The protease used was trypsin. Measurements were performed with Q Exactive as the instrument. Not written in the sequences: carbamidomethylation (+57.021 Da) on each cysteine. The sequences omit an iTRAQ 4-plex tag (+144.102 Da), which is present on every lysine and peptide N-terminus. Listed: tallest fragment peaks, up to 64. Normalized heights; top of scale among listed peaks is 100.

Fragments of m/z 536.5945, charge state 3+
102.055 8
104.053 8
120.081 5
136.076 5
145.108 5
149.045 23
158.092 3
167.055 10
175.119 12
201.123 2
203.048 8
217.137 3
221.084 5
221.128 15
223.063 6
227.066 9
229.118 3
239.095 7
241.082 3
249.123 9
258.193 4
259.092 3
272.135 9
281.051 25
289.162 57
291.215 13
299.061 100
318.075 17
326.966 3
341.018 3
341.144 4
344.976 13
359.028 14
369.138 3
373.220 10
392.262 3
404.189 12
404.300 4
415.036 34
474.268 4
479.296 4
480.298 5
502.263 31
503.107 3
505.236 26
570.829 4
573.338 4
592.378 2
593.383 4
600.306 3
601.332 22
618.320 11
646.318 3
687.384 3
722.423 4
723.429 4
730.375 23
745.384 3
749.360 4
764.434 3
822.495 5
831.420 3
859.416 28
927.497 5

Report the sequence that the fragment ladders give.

The uncharged mass of the precursor at m/z 536.5945 (3+) is 1606.762 Da.

y series, reading in from the C-terminus, initial value water plus a proton (19.018):
y1 175.119: +156.101 = R
y2 289.162: +114.043 = N
y3 404.189: +115.027 = maybe D
y4 505.236: +101.047 = T
y5 618.320: +113.084 = L/I
y6 749.360: +131.040 = M
From: last y ion; to: whole peptide (MH+); difference: 858.41 = a stretch of undetermined residues

b ions: N-terminus first, starting mass one proton (1.007):
b1 258.193: +257.186 = L/I with the terminal +144.10
b2 373.220: +115.027 = D
b3 502.263: +129.043 = E
b4 601.332: +99.069 = V
b5 730.375: +129.043 = E
b6 859.416: +129.041 = E

That gives LDEVEEMLT(115.027 Da)NR; these steps do not settle the rest. I and L are not distinguished.

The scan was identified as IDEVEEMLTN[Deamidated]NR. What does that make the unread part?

115.027 = N[Deamidated] (calculated 115.027)
Whole peptide: calculated 1606.763 Da, measured 1606.762.

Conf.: firm
Ions assigned: Imm-E = 102.055, Imm-M = 104.053, intact tag = 145.108, y1-NH3 = 158.092, y1 = 175.119, b1 = 258.193, y2-NH3 = 272.135, y2 = 289.162, b2 = 373.220, y3 = 404.189, a3 = 474.268, b3 = 502.263, y4 = 505.236, a4 = 573.338, y5-H2O = 600.306, b4 = 601.332, y5 = 618.320, b5 = 730.375, y6 = 749.360, a6 = 831.420, b6 = 859.416